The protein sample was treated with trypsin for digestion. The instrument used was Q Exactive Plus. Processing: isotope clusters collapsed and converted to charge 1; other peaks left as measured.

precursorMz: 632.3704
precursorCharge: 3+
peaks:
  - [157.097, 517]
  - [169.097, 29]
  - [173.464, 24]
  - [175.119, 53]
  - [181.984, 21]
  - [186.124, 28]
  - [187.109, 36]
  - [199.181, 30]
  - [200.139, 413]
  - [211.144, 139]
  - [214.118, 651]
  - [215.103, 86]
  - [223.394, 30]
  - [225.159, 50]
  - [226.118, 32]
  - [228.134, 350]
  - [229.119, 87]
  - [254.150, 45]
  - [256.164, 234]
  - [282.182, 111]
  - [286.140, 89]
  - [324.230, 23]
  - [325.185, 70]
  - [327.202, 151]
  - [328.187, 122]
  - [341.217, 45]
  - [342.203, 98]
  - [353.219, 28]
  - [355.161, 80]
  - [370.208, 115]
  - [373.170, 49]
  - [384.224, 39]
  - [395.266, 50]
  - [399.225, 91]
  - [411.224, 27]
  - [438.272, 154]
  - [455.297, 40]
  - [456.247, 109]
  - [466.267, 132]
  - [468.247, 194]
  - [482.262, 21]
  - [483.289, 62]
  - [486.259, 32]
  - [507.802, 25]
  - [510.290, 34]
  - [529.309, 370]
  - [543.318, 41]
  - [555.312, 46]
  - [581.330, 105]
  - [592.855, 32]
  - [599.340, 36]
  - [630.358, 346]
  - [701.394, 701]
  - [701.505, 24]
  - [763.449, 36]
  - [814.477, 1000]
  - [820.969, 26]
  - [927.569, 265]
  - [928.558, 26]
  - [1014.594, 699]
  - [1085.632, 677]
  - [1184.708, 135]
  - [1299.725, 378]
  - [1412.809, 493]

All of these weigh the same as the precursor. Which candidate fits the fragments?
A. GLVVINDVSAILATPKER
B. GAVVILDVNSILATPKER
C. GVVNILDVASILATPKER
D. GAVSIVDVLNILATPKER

C; GVVNILDVASILATPKER. b and y ions that find a matching peak: 11 for A, 10 for B, 19 for C and 7 for D.

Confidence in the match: 99%
Marked peaks: b2 157.097, y1 175.119, int. VN-CO 186.124, int. DV-CO 187.109, int. NI-CO 200.139, int. VN 214.118, int. DV 215.103, int. NI 228.134, int. LD 229.119, b3 256.164, int. DVA 286.140, int. VNI 327.202, int. LDV 328.187, int. NIL 341.217, int. ILD 342.203, b4 370.208, int. DVAS 373.170, y7-NH3^2 399.225, a5 455.297, int. NILD 456.247, b5-NH3 466.267, b5 483.289, y9^2 507.802, y4 529.309, y10^2 543.318, y11^2 592.855, y5 630.358, y6 701.394, y14^2 763.449, y7 814.477, y8 927.569, y9 1014.594, y10 1085.632, y11 1184.708, y12 1299.725, y13 1412.809